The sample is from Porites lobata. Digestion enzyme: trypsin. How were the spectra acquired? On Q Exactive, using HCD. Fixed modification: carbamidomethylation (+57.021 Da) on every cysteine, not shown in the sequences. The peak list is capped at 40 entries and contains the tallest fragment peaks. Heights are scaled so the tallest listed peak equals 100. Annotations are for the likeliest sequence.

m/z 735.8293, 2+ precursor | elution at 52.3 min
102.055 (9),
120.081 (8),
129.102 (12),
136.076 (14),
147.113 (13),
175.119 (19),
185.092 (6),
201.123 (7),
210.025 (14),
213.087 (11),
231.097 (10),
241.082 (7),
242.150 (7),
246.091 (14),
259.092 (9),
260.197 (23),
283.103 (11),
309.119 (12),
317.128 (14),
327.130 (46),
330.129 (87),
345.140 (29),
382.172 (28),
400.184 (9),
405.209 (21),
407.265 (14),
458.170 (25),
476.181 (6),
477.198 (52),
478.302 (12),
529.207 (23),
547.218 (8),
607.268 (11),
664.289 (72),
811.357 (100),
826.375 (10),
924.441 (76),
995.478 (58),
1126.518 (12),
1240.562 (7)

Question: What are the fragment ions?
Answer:
a1	102.055
immonium F	120.081
y1	175.119
b2-H2O	213.087
b2	231.097
int NM	246.091
int NMA	317.128
b3-H2O	327.130
b3	345.140
y3	405.209
b4-H2O	458.170
b4	476.181
b5-H2O	529.207
b5	547.218
y5	607.268
y6	664.289
y7	811.357
y8	924.441
y9	995.478
y10	1126.518
y11	1240.562

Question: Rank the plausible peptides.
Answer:
1. ETNMALFGSDTER [99%]

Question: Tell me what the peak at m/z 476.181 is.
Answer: Ion: b4. m/z: 476.181. Corresponds to the first 4 residues (ETNM), charge 1+.

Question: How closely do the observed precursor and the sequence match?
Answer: The error is -1.1 ppm, given a calculated m/z of 735.8301.

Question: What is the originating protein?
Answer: Uncharacterized protein (PLOB_00018961, A0ABN8RCD3), residues 36 to 48.